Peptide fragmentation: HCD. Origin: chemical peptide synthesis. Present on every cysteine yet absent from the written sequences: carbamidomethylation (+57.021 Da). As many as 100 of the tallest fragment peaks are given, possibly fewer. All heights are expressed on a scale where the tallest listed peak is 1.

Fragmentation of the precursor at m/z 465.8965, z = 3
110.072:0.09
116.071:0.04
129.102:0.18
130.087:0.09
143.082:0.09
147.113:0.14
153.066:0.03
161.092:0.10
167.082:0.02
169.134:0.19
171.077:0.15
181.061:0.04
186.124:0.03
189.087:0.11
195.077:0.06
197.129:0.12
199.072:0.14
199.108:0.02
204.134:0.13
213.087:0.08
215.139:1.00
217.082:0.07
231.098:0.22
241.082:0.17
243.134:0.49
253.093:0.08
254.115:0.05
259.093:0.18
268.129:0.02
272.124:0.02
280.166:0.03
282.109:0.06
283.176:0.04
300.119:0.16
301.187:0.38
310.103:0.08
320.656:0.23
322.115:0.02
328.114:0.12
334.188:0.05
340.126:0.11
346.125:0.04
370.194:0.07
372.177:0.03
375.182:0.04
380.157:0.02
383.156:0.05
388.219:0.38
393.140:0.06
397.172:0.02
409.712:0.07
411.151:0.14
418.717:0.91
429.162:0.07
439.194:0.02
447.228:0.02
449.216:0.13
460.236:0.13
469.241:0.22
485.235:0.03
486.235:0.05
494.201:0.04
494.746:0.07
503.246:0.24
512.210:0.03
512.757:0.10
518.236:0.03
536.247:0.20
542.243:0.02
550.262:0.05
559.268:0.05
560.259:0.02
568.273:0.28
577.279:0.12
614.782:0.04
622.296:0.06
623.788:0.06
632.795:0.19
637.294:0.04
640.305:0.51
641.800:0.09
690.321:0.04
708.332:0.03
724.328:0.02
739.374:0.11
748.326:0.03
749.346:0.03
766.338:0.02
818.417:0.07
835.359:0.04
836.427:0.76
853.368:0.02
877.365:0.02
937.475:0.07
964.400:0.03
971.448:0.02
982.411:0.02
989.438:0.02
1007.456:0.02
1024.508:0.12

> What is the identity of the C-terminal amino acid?
Lysine (K).

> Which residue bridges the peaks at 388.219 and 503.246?
Spacing 115.027 -> aspartate (D), residue mass 115.027.

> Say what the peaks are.
y1 = 147.113 | y2 = 204.134 | y3 = 301.187 | y4 = 388.219 | y5 = 503.246 | y6 = 640.305 | y6++ = 320.656 | y7 = 739.374 | y7++ = 370.194 | y8 = 836.427 | y8++ = 418.717 | y9 = 937.475 | y9++ = 469.241 | y10 = 1024.508 | y10++ = 512.757 | y11++ = 577.279 | y12++ = 641.800 | b2 = 243.134 | b3 = 372.177 | b5 = 560.259 | y1-H2O = 129.102 | y1-NH3 = 130.087 | y2-H2O = 186.124 | y3-H2O = 283.176 | y5-H2O = 485.235 | y6-H2O = 622.296 | y8-H2O = 818.417 | y8-H2O++ = 409.712 | y9-H2O++ = 460.236 | y11-H2O++ = 568.273 | y12-H2O++ = 632.795 | b5-H2O = 542.243 | a2 = 215.139 | internal ST-CO = 161.092 | internal PV-CO = 169.134 | internal ST-H2O = 171.077 | internal ST = 189.087 | internal PV = 197.129 | internal ES-H2O = 199.072 | internal TP = 199.108 | internal ES = 217.082 | internal EE-CO = 231.098 | internal EE-H2O = 241.082 | internal HD = 253.093 | internal EE = 259.093 | internal DSP-H2O = 282.109 | internal DSP = 300.119 | internal HDS-H2O = 322.115 | internal EES-H2O = 328.114 | internal PVH = 334.188 | internal HDS = 340.126 | internal EES = 346.125 | internal VHDS = 439.194 | internal PVHD = 449.216 | internal PVHDS = 536.247 | imm H = 110.072

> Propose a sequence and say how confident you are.
IEESTPVHDSPGK (99%)

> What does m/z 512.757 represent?
mz=512.757; ion=y10++; description=the last 10 residues (STPVHDSPGK), charge 2+

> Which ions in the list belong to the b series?
b2, b3 and b5.

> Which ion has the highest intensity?
What appears at m/z 215.139 is a2, namely the first 2 residues (IE), charge 1+, minus CO.